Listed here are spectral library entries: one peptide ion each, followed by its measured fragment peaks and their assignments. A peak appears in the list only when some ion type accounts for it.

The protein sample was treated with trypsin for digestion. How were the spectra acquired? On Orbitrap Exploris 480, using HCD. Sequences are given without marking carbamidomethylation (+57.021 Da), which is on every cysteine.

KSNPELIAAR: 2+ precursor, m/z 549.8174
101.107:11 a(1)
102.056:3 imm. E
157.134:5 int IA-CO
158.093:3 y(1)-NH3
175.119:14 y(1)
185.130:4 int IA
198.123:12 b(2)-H2O
199.108:4 b(2)-NH3
216.134:10 b(2)
246.156:7 y(2)
300.169:4 y(3)-NH3
312.165:5 b(3)-H2O
313.150:13 b(3)-NH3
317.194:9 y(3)
330.176:14 b(3)
385.232:8 y(7)^2
430.276:10 y(4)
541.306:12 p-NH3^2
543.360:13 y(5)
672.403:10 y(6)
769.456:100 y(7)
853.482:3 b(8)
883.499:34 y(8)
952.526:6 y(9)-H2O
970.531:80 y(9)
Assignment confidence: 99%

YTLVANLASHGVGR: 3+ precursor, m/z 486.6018
136.076:100 imm. Y
175.120:27 y(1)
232.139:18 y(2)
237.123:38 a(2)
247.108:27 b(2)-H2O
265.118:22 b(2)
360.191:19 b(3)-H2O
491.265:23 y(10)^2
525.287:14 y(5)
540.798:21 y(11)^2
597.343:17 y(12)^2
612.318:29 y(6)
683.359:42 y(7)
796.439:16 y(8)
910.480:16 y(9)
981.522:25 y(10)
Assignment confidence: 99%

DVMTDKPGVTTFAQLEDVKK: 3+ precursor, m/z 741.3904
101.071:5 imm. Q
104.053:20 imm. M
120.080:37 imm. F
129.102:30 y(1)-H2O
130.086:6 y(1)-NH3
147.112:11 y(1)
187.107:100 a(2)
215.102:51 b(2)
244.128:7 int DK
249.123:10 int TF
275.207:9 y(2)
346.140:10 b(3)
374.274:8 y(3)
447.193:5 b(4)
465.768:5 y(8)^2
476.217:5 int MTDK
489.303:7 y(4)
539.301:7 y(9)^2
564.270:8 b(11)-H2O^2
600.343:10 y(5)-H2O
618.344:16 y(5)
731.428:26 y(6)
766.915:11 y(14)^2
842.463:9 y(7)-NH3
859.487:21 y(7)
888.474:8 y(16)^2
930.518:41 y(8)
939.003:19 y(17)^2
943.449:7 b(9)
1004.521:30 y(18)^2
1026.502:5 b(10)-H2O
1044.508:7 b(10)
1077.595:19 y(9)
1127.530:8 b(11)-H2O
1145.547:10 b(11)
1178.639:9 y(10)
1279.692:7 y(11)
1532.839:14 y(14)
Assignment confidence: 90%

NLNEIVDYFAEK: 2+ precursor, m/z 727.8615
120.081:2 imm. F
129.103:3 y(1)-H2O
130.086:2 y(1)-NH3
136.076:3 imm. Y
147.113:5 y(1)
200.139:100 a(2)
211.107:3 b(2)-NH3
216.098:3 int NE-CO
226.082:3 int NE-H2O
228.134:44 b(2)
244.093:17 int NE
258.145:3 y(2)-H2O
276.154:6 y(2)
325.151:6 b(3)-NH3
339.168:2 int LNE-H2O
342.176:12 b(3)
347.192:11 y(3)
357.176:10 int LNE
454.192:6 b(4)-NH3
471.218:19 b(4)
494.261:11 y(4)
556.308:2 a(5)
567.278:2 b(5)-NH3
584.298:3 b(5)
657.325:13 y(5)
772.350:26 y(6)
871.418:57 y(7)
984.503:34 y(8)
1095.532:3 y(9)-H2O
1113.544:23 y(9)
1209.582:1 y(10)-H2O
1210.559:8 y(10)-NH3
1227.589:50 y(10)
Assignment confidence: 99%

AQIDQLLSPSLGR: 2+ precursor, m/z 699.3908
101.071:11 imm. Q
143.118:5 int LG-CO
171.113:4 int LG
172.108:6 a(2)
175.119:21 y(1)
183.076:20 b(2)-NH3
200.103:100 b(2)
232.140:8 y(2)
242.149:4 int QI
244.093:6 int DQ
313.187:13 b(3)
357.176:19 int QID
411.185:5 b(4)-NH3
428.211:10 b(4)
470.262:7 int IDQL
529.309:47 y(5)
556.268:8 b(5)
616.341:81 y(6)
655.358:5 y(12)-NH3^2
669.354:11 b(6)
729.426:80 y(7)
782.435:4 b(7)
842.509:38 y(8)
953.543:7 y(9)-NH3
970.569:29 y(9)
1068.567:5 y(10)-NH3
1085.594:57 y(10)
1181.657:4 y(11)-NH3
1198.677:40 y(11)
Assignment confidence: 99%